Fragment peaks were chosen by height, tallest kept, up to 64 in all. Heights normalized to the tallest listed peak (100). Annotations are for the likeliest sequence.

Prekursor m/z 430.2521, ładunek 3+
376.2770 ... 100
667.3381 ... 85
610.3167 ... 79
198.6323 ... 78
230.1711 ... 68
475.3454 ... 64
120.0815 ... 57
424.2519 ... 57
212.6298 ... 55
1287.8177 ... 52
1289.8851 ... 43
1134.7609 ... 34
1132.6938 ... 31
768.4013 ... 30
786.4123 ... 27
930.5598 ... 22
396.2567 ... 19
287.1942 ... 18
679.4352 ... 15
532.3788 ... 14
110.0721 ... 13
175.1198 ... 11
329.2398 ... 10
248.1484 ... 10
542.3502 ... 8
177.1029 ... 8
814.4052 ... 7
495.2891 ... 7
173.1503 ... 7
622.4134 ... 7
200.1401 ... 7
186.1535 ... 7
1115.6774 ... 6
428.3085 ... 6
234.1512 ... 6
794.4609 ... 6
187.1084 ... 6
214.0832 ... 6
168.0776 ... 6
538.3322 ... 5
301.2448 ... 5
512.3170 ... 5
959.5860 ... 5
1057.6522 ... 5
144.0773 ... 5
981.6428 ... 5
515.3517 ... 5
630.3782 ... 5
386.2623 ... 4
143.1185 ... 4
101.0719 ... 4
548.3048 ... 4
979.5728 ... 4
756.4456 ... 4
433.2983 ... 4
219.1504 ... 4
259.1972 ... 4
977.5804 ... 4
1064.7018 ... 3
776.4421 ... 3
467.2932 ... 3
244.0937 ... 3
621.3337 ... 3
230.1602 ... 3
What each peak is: y(1) at 376.2770, b(5) at 667.3381, b(4) at 610.3167, cleaved tag at 230.1711, y(2) at 475.3454, imm(F) at 120.0815, b(2) at 424.2519, b(2)++ at 212.6298, a(6) at 786.4123, a(2) at 396.2567, b(1) at 287.1942, y(4) at 679.4352, imm(H) at 110.0721, b(3)++ at 248.1484, b(6) at 814.4052, b(3) at 495.2891, y(3) at 622.4134, y(5) at 794.4609, a(1) at 259.1972, a(3) at 467.2932, internal ADG at 244.0937
Best hit: [TMT6plex]-GHADGFVK[TMT6plex] (prob. 99%)
Modifications: a TMT 6/10/11-plex tag on the N-terminus and a TMT 6/10/11-plex tag on K8; Molecular formula: C53[13C]8H95N13[15N]2O15; Theoretical neutral mass: 1287.7341 Da; Backbone bonds with an ion: 7 of 7; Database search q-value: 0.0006; Species: Cupriavidus necator

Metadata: The biological material was derived from Cupriavidus necator H16. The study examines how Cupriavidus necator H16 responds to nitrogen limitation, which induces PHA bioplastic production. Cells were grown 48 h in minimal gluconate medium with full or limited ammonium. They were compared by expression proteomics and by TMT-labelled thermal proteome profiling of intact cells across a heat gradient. Recorded for this sample: strain: H16; material: cells. Digestion protease: trypsin. Tandem mass spectra were obtained on Q Exactive. The peak lists were processed by MaxQuant, which moves fragments of known charge to their 1+ m/z.